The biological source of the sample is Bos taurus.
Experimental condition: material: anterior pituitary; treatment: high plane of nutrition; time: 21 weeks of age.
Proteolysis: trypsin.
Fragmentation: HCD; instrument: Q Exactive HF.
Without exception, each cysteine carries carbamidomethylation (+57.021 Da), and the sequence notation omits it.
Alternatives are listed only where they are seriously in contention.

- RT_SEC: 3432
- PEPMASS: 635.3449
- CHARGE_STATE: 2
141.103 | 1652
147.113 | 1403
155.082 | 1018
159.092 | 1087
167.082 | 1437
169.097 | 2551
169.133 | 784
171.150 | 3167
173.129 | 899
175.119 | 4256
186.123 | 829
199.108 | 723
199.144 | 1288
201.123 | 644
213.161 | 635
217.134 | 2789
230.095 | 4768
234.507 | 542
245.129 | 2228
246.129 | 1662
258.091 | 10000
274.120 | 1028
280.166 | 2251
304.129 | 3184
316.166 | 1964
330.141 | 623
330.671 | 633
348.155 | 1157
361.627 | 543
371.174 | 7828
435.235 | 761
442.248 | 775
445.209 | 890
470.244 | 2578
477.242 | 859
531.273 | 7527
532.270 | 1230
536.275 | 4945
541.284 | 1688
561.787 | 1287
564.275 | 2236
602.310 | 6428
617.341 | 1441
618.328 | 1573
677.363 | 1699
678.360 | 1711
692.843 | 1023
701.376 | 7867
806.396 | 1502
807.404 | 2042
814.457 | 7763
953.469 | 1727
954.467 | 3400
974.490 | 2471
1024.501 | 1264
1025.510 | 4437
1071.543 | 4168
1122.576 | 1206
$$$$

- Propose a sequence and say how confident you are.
  VVPCLVAPMAGR (almost certain)

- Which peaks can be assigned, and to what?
  175.12 y1 | 531.27 y5 | 602.31 y6 | 701.38 y7 | 814.46 y8 | 974.49 y9 | 1071.54 y10 | 536.28 y10 2+ | 199.14 b2 | 171.15 a2 | 371.17 internal-PCL | 470.24 internal-VPCL | 541.28 internal-PCLVA
Likely co-fragmented peptide: FPAFELSSSQR (2+), giving 245.13 b2 | 316.17 b3 | 477.24 y4 | 564.28 y5 | 806.40 y7 | 953.47 y8 | 1024.50 y9